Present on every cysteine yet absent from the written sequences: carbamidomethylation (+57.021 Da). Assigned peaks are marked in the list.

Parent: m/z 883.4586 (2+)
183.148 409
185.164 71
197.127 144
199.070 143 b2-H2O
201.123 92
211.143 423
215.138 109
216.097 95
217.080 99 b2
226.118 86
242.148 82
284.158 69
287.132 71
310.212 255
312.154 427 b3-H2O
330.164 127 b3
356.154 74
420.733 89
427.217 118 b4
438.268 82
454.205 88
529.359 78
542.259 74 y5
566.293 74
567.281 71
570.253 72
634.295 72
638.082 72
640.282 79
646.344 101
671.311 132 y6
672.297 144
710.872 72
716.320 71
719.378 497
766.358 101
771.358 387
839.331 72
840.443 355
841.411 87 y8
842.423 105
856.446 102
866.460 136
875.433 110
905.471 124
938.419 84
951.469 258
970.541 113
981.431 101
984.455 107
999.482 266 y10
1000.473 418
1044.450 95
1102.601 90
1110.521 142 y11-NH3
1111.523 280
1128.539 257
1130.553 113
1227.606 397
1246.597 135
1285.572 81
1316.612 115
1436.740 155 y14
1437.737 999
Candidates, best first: {"[Acetyl]-SSIPIVQGTAVEHNGSK": "highly likely, 90%"}
Modified residues: acetylation on the N-terminus
Backbone bonds with an ion: 7 of 16
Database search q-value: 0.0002
Taxon: Phaeodactylum tricornutum
Residues the ladder does not order: S1-S2, I5-Q7, G8-T9, A10-V11, H13-K17

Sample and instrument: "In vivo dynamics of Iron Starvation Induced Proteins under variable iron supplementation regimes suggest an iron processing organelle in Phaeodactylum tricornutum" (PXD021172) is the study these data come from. In terms of species, the sample is from Phaeodactylum tricornutum. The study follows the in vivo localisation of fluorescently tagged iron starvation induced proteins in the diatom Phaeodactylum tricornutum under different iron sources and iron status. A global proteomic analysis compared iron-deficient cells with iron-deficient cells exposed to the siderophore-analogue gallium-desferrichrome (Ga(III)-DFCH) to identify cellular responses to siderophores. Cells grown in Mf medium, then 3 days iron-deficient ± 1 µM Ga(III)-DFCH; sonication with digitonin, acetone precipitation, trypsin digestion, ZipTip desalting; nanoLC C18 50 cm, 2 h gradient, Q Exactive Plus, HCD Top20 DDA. Sample details: material: cells. Digestion: trypsin. MS used: Q Exactive Plus.